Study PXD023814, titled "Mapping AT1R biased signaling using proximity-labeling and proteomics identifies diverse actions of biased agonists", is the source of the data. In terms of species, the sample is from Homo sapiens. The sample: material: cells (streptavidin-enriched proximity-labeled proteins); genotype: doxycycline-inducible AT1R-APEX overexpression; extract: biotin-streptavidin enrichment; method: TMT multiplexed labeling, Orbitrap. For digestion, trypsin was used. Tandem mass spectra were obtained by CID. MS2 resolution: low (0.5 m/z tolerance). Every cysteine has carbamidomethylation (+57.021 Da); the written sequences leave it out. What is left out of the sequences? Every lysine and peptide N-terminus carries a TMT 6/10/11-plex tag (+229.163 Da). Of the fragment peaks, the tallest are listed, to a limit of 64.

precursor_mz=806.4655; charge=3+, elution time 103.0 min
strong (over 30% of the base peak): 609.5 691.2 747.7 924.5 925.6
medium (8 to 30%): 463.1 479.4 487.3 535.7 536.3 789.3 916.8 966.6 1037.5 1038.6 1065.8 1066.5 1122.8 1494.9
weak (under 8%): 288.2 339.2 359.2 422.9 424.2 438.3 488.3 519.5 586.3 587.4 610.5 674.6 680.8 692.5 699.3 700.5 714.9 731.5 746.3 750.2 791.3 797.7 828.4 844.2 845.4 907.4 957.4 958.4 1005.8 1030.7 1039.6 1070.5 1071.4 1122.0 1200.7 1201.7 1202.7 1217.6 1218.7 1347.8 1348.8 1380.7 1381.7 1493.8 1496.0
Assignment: SFPPDAILFYIPQIVQALR
Confidence: almost certain
Not ruled out: none
Mods: only the fixed ones
Elemental formula: C114[13C]4H182N25[15N]O28
Monoisotopic mass: 2416.3721 Da
Error: +1.0 ppm
Explained intensity: 66%
Bonds covered: 12 of 18
Order not shown by the fragments: S1-A6, P12-Q13
Ion assignments: y3 359.2; y8++ 463.1; b7++ 479.4; y4 487.3; y4 iso1 488.3; y9++ 519.5; b8++ 535.7; y5 586.3; y5 iso1 587.4; b9++ 609.5; y11++ 674.6; b10++ 691.2; y6 699.3; b11++ 747.7; b6 844.2; b6 iso1 845.4; b14++ 916.8; y8 924.5; b7 957.4; y9 1037.5; b17++ 1065.8; b8 1070.5; b18++ 1122.0; y10 1200.7; b9 1217.6; y11 1347.8; y11 iso1 1348.8; b10 1380.7; b11 1493.8